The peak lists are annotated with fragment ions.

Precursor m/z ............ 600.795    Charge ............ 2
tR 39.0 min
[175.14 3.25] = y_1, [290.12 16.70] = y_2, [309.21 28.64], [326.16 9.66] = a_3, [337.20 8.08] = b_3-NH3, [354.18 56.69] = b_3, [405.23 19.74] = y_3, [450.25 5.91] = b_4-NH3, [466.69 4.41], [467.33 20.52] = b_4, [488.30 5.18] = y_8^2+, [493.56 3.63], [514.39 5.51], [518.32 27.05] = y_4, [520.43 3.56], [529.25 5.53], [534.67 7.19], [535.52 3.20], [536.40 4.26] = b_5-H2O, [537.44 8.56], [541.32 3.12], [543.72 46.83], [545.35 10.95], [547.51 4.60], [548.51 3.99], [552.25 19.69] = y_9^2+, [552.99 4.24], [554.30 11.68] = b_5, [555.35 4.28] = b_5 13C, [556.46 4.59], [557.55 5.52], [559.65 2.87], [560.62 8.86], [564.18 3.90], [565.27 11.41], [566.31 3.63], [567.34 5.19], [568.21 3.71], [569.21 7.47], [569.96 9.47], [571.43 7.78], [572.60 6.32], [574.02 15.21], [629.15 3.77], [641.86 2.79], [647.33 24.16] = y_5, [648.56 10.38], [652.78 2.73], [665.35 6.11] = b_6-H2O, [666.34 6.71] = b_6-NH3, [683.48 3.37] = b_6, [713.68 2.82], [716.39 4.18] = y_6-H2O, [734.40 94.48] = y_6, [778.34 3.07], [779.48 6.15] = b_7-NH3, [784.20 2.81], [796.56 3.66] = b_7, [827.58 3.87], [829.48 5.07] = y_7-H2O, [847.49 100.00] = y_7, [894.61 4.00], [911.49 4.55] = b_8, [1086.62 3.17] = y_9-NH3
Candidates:
1. D(-h2o)QKLSELDDR - 0.85
Molecular formula: C49H81N15O20
Theoretical neutral mass: 1199.5782 Da
Bond coverage: 9 of 9
Measured neutral mass: 1199.575 Da
Residues the ladder does not order: none

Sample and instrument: Organisms in this study: Mus musculus and Rattus norvegicus. Recorded for this sample: material: brain membrane fraction; treatment: affinity purification with anti-CAC1A; method: Orbitrap Elite, CID top10. Proteolysis: trypsin. Fragmentation technique: CID. Fragment masses are of low resolution, good to about 0.5 m/z.